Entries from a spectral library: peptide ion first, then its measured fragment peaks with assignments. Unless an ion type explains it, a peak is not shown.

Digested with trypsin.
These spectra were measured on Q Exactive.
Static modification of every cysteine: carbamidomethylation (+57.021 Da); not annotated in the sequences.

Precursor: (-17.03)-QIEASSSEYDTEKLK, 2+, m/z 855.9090
129.103 (rel. 19.2) y1-H2O
130.086 (rel. 9.4) y1-NH3
136.076 (rel. 5.9) imm. Y
147.113 (rel. 11.9) y1
159.077 (rel. 7.7) int(AS)
197.129 (rel. 44.1) a2
201.087 (rel. 13.4) int(EA)
217.082 (rel. 4.6) int(SE)
225.124 (rel. 50.0) b2
260.197 (rel. 11.5) y2
326.171 (rel. 8.6) a3
354.166 (rel. 100.0) b3
388.293 (rel. 13.7) y3
425.204 (rel. 36.7) b4
494.224 (rel. 5.0) b5-H2O
512.235 (rel. 15.0) b5
517.334 (rel. 4.9) y4
600.292 (rel. 6.1) y10 2+
618.383 (rel. 35.1) y5
643.810 (rel. 10.5) y11 2+
733.410 (rel. 17.1) y6
896.473 (rel. 59.3) y7
1025.520 (rel. 27.6) y8
1112.549 (rel. 58.3) y9
1199.579 (rel. 73.4) y10
1286.610 (rel. 71.4) y11
1357.642 (rel. 30.9) y12
Certainty: 99%

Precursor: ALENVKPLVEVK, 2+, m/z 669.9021
102.054 (rel. 23.5) imm. E
129.102 (rel. 90.3) y1-H2O
130.086 (rel. 38.3) y1-NH3
147.112 (rel. 64.2) y1
157.133 (rel. 100.0) a2
183.149 (rel. 9.8) int(PL-CO)
185.128 (rel. 60.1) b2
211.143 (rel. 25.8) int(PL)
226.082 (rel. 11.7) int(EN-H2O)
228.170 (rel. 6.6) y2-H2O
229.154 (rel. 22.3) y2-NH3
244.091 (rel. 23.2) int(EN)
246.181 (rel. 40.3) y2
310.211 (rel. 10.2) int(PLV)
314.170 (rel. 18.4) b3
325.150 (rel. 5.9) int(ENV-H2O)
339.239 (rel. 6.0) int(KPL)
343.160 (rel. 6.9) int(ENV)
357.213 (rel. 9.2) y3-H2O
428.210 (rel. 12.7) b4
439.253 (rel. 34.2) int(PLVE)
527.282 (rel. 7.6) b5
538.319 (rel. 8.1) b10-H2O 2+
666.419 (rel. 8.2) y6-H2O
684.423 (rel. 70.5) y6
812.518 (rel. 25.3) y7
911.582 (rel. 6.7) y8
1093.620 (rel. 8.8) b10
1137.667 (rel. 6.7) y10-NH3
Certainty: 99%